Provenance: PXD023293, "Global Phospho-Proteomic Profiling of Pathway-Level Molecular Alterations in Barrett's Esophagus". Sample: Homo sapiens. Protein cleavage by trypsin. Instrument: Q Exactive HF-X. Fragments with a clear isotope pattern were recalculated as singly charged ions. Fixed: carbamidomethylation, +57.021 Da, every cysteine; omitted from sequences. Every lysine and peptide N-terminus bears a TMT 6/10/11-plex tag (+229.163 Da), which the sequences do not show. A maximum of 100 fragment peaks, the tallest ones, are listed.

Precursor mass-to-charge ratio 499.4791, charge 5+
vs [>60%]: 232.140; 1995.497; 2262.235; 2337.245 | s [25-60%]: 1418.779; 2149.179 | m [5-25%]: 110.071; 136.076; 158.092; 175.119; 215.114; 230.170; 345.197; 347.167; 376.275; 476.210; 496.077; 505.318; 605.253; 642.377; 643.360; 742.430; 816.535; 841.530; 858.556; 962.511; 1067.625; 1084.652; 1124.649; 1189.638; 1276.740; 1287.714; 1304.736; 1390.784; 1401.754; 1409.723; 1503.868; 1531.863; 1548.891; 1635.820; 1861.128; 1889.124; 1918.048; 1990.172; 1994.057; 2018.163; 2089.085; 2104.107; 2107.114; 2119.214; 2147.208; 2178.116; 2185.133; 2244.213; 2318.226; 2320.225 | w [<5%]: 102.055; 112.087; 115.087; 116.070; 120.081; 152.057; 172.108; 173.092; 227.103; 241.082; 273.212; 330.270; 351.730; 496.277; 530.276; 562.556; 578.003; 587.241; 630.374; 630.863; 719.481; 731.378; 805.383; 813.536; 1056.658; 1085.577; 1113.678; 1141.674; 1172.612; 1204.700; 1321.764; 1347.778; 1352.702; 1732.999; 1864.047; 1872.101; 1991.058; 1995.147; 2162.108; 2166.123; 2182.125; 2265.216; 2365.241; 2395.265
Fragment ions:
ion	m/z
y1 +R	175.12
y2 +G	232.14
y3 +D	347.17
y4 +E	476.21
y5 +E	605.25
y6 +K	962.51
y8 +NL	1189.64
y9 +Y	1352.70
y10 +G	1409.72
y12 +PE	1635.82
y14 +KR	2149.18
b1 +D	345.20
b2²⁺ +K	351.73
b3 +R	858.56
b5 +PE	1084.65
b6 +G	1141.67
b7 +Y	1304.74
b8 +N	1418.78
b9 +L	1531.86
b10 +K	1889.12
b10³⁺	630.37
b11 +E	2018.16
b12 +E	2147.21
b13 +D	2262.24
y1-NH3	158.09
y2-NH3	215.11
y5-H2O	587.24
y8-NH3	1172.61
b3-NH3	841.53
b5-NH3	1067.63
b6-NH3	1124.65
b7-NH3	1287.71
b8-NH3	1401.75
b10-NH3	1872.10
b13-H2O	2244.21
a5	1056.66
a6	1113.68
a7	1276.74
a8	1390.78
a9	1503.87
a10	1861.13
a11	1990.17
a12	2119.21
prec-NH3⁵⁺	496.08
int. PE	227.10
int. KEED	731.38
immonium E	102.06
immonium R-NH3	112.09
immonium Y	136.08
cleaved tag	230.17
prec-NH3⁵⁺ isotope	496.28
Best candidate: DKRPEGYNLKEEDGR
Probability: 99%
Next best: none in contention
Mods: only the fixed ones | Elemental formula: C99[13C]12H180N27[15N]3O34 | Precursor mass error: -0.0 ppm | Matched intensity: 62% | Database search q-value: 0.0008 | From protein: Serine/threonine-protein phosphatase 2A 55 kDa regulatory subunit B alpha isoform (PPP2R2A, P63151) | Position in protein: 128-142 | Species: Homo sapiens | Measured neutral mass: 2492.359 Da